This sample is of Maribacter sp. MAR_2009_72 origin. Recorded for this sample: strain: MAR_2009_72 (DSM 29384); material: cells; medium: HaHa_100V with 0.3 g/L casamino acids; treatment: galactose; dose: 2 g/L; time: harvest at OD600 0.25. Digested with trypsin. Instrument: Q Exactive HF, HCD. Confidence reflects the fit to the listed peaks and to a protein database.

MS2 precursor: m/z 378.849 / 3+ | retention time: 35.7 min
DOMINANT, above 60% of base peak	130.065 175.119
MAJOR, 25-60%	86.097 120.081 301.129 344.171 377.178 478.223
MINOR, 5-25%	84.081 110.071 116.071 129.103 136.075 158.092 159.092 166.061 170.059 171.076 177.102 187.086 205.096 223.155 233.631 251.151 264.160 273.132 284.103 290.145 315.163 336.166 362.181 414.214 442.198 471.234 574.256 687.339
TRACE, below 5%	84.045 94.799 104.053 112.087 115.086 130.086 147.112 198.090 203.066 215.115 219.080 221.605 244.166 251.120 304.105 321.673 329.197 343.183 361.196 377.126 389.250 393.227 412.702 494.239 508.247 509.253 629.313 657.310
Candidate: YHLGWTSDR, 0.99
Mods: none
Formula: C51H71N15O15
Share of listed intensity explained: 48%
Backbone bonds with an ion: 7 of 8
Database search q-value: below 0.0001
Stretches of unproven order: Y1-H2
Annotated peaks:
ion	m/z
immonium L/I	86.097
immonium H	110.071
immonium R-NH3	112.087
immonium Y	136.075
y1-NH3	158.092
immonium W	159.092
y1	175.119
internal-SD	203.066
internal-HL-CO	223.155
internal-HL	251.151
a2	273.132
y2	290.145
b2	301.129
y3	377.178
b3	414.214
b4	471.234
y4	478.223
b5	657.310